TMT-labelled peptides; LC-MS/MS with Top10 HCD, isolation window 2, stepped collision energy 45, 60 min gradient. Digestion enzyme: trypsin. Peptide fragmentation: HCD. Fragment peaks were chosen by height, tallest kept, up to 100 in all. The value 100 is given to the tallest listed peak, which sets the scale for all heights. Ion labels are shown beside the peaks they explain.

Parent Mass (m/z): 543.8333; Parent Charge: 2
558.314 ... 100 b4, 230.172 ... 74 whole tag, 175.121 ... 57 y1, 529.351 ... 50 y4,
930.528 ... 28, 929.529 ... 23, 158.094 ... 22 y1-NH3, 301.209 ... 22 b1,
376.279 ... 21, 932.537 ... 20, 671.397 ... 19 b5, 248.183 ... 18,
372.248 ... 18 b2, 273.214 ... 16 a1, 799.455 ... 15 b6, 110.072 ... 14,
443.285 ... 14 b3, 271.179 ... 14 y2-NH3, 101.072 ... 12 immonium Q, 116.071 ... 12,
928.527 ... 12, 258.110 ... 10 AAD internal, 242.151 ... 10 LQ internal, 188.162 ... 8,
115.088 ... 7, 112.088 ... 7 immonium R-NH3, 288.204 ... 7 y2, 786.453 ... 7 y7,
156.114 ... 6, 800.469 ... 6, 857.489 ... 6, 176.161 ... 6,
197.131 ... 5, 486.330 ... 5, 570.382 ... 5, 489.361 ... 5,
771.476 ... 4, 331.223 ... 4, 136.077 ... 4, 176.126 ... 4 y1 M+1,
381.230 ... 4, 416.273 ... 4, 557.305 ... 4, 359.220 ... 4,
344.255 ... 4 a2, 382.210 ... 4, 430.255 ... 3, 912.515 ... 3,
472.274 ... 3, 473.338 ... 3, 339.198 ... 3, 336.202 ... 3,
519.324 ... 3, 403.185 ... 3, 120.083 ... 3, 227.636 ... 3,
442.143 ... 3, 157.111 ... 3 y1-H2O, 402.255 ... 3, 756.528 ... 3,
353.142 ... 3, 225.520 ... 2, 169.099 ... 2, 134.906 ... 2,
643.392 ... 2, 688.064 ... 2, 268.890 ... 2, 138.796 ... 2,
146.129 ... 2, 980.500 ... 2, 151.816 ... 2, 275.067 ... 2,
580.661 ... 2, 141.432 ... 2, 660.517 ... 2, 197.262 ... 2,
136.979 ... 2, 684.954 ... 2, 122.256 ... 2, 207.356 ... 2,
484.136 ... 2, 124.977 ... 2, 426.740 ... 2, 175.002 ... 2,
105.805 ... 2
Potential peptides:
1. [TMT6plex]-AAADLQLR	0.99
PTMs: a TMT 6/10/11-plex tag on the N-terminus; Molecular formula: C44[13C]4H84N13[15N]O14; Error: +11.4 ppm; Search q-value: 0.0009